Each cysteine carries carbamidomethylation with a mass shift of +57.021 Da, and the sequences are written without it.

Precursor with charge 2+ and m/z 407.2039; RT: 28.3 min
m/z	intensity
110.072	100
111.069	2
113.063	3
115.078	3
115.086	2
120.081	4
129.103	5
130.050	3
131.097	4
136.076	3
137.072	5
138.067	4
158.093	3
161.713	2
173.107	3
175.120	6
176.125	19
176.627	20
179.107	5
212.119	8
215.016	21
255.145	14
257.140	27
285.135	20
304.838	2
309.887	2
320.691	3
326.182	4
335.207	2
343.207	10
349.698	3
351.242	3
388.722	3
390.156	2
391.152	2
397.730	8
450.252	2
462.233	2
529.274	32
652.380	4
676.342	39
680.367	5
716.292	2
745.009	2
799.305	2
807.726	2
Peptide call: HFGEAPR
ID confidence: 90%
Competing matches: none found
Modifications: none
Calculated monoisotopic mass: 812.3929 Da
Mass error: +0.4 ppm
Matched intensity: 61%
Protein match: 2-hydroxyacyl-CoA lyase (LOC112279961, A9TV75)
Residues: 297-303
Taxon: Physcomitrium patens
Cleavage: one end was not made by the enzyme
Order not fixed by the main ion series: G3-E4, A5-P6
Peak assignments:
110.072	100	imm(H)
111.069	2	unknown
113.063	3	unknown
115.078	3	unknown
115.086	2	unknown
120.081	4	imm(F)
129.103	5	unknown
130.050	3	unknown
131.097	4	unknown
136.076	3	unknown
137.072	5	unknown
138.067	4	unknown
158.093	3	y1-NH3
161.713	2	unknown
173.107	3	unknown
175.120	6	y1
176.125	19	unknown
176.627	20	unknown
179.107	5	unknown
212.119	8	unknown
215.016	21	unknown
255.145	14	y2-NH3
257.140	27	a2
285.135	20	b2
304.838	2	unknown
309.887	2	unknown
320.691	3	unknown
326.182	4	y3-NH3
335.207	2	unknown
343.207	10	y3
349.698	3	unknown
351.242	3	unknown
388.722	3	unknown
390.156	2	unknown
391.152	2	unknown
397.730	8	unknown
450.252	2	unknown
462.233	2	unknown
529.274	32	y5
652.380	4	unknown
676.342	39	y6
680.367	5	unknown
716.292	2	unknown
745.009	2	unknown
799.305	2	unknown
807.726	2	unknown

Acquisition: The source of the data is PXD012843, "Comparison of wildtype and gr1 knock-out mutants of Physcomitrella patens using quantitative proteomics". The sample comes from Physcomitrium patens. The study asks how loss of the plastid/mitochondrial glutathione reductase GR1 affects the moss proteome and redox balance. Wild-type background (redox sensor line) and gr1 knockout protonema were metabolically labelled with 15N and mixed, under low light or after 1 h of high light, with one label swap per light condition. The proteins were cleaved with trypsin. Instrument used: Q Exactive. Fragmentation used: HCD.